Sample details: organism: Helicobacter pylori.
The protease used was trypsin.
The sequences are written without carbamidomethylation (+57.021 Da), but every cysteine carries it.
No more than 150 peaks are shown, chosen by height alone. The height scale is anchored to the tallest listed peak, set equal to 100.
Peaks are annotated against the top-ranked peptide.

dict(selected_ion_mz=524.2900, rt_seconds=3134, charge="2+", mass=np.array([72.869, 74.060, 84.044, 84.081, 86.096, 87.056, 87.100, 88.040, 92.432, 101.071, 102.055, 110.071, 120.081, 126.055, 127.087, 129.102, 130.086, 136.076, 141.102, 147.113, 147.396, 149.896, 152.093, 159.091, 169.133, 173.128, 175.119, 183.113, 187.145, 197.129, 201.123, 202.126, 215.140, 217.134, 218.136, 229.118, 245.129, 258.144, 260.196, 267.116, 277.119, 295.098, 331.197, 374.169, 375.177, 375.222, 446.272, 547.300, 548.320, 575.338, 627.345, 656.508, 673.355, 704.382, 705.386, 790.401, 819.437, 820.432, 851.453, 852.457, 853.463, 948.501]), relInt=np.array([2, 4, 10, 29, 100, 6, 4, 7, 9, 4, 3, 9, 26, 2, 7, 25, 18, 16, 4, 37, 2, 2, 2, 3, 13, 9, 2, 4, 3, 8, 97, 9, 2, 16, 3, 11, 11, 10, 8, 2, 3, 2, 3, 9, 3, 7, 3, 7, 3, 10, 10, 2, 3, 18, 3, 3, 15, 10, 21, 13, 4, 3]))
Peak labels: y1 +K 147.113, y3 +VE 375.222, y5 +SL 575.338, y6 +E 704.382, y7 +F 851.453, y8 +P 948.501, b2 +VP 197.129, b6 673.355, y1-H2O 129.102, y1-NH3 130.086, y2-H2O 258.144, a2 169.133, internal SL-CO 173.128, internal SL-H2O 183.113, internal SL 201.123, internal PF-CO 217.134, internal VE 229.118, internal PF 245.129, internal FE 277.119, internal PFE 374.169, immonium E-H2O 84.044, immonium K-NH3 84.081, immonium L/I 86.096, immonium E 102.055, immonium F 120.081, immonium L/I iso1 87.100, internal SL iso1 202.126, internal PF-CO iso1 218.136, y6 iso1 705.386, y7 iso1 852.457, y7 iso2 853.463
Plausible peptides:
#1 VPFESLVEK	99%
Elemental formula: C49H78N10O15 | Monoisotopic mass: 1046.5648 Da | Precursor mass error: +0.6 ppm | Explained intensity: 77% | Bond coverage: 6 of 8 | Organism: Helicobacter pylori | Observed mass: 1046.565 Da